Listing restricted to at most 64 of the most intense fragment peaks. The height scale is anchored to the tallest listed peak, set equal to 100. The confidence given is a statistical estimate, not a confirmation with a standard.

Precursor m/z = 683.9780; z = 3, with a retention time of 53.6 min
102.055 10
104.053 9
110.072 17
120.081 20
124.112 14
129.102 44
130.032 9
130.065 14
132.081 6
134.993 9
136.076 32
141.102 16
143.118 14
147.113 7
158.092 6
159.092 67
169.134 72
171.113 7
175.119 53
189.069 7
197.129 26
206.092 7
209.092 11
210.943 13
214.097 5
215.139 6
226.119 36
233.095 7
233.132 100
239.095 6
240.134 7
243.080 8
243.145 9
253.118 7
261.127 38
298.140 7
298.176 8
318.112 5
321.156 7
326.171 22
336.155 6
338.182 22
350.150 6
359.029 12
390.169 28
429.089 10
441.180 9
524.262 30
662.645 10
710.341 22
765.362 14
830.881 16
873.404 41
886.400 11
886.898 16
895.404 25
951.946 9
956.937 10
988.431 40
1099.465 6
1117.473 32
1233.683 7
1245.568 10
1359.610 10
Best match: M[Oxidation]LEMGLNKEDYWWYR
Confidence: secure
Elemental formula: C94H132N22O26S2; Theoretical neutral mass: 2048.9125 Da; Intensity explained: 65%; Cleavages seen: 13 of 14; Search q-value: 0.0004; Protein match: Asparagine--tRNA ligase (asnS, P58694); Species: Escherichia coli; Observed mass: 2048.912 Da
Annotation:
102.055 10 E immonium
104.053 9 M immonium
110.072 17 ?
120.081 20 ?
124.112 14 ?
129.102 44 ?
130.032 9 ?
130.065 14 ?
132.081 6 ?
134.993 9 ?
136.076 32 Y immonium
141.102 16 ?
143.118 14 GL-CO internal
147.113 7 ?
158.092 6 y1-NH3
159.092 67 W immonium
169.134 72 ?
171.113 7 GL internal
175.119 53 y1
189.069 7 MG internal
197.129 26 b2-CH4SO
206.092 7 ?
209.092 11 ?
210.943 13 ?
214.097 5 ?
215.139 6 ?
226.119 36 ?
233.095 7 ?
233.132 100 a2
239.095 6 ?
240.134 7 ?
243.080 8 ?
243.145 9 NK internal
253.118 7 ?
261.127 38 b2
298.140 7 ?
298.176 8 ?
318.112 5 EMG internal
321.156 7 y2-NH3
326.171 22 b3-CH4SO
336.155 6 ?
338.182 22 y2
350.150 6 YW internal
359.029 12 ?
390.169 28 b3
429.089 10 ?
441.180 9 ?
524.262 30 y3
662.645 10 p-CH4SO³⁺
710.341 22 y4
765.362 14 y11²⁺
830.881 16 y12²⁺
873.404 41 y5
886.400 11 y13-H2O²⁺
886.898 16 y13-NH3²⁺
895.404 25 y13²⁺
951.946 9 y14²⁺
956.937 10 ?
988.431 40 y6
1099.465 6 y7-H2O
1117.473 32 y7
1233.683 7 ?
1245.568 10 y8
1359.610 10 y9

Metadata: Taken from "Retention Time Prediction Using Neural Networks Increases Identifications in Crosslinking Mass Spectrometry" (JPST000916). The material is from Escherichia coli. The protease used was trypsin. Spectrometer: Q Exactive.